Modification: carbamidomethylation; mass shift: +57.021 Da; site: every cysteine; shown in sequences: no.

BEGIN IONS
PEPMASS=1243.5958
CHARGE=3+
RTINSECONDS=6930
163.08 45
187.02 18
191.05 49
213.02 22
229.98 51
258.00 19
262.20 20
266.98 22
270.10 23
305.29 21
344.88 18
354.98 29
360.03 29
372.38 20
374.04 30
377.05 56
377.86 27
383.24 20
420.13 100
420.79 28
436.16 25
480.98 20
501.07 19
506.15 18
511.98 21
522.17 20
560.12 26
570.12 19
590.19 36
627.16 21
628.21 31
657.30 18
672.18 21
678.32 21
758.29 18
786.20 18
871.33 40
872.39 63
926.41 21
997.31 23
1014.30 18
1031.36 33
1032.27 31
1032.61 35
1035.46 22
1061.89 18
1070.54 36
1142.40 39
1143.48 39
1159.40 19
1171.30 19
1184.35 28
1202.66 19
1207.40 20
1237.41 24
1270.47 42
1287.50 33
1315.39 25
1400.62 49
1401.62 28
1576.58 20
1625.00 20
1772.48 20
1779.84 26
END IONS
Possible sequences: {"[Carbamyl]-FNDLGEENFQGLVLIAFSQYLQQCPFDEHVK": 0.40, "another sequence or form": 0.60}
Neutral mass: 3727.766 Da
Fragment annotation: 383.24 [y3], 627.16 [y5], 871.33 [y7], 436.16 [y7++], 1031.36 [y8], 1159.40 [y9], 1287.50 [y10], 1400.62 [y11], 191.05 [b1], 420.13 [b3], 590.19 [b5], 1237.41 [b10], 1014.30 [y8-NH3], 1270.47 [y10-NH3], 163.08 [a1], 1142.40 [y29+++ or y9-NH3], 1401.62 [y11 isotope]

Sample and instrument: The proteins had been digested by trypsin. Fragment ions were generated by HCD. Expect fragment mass errors of up to 0.5 m/z.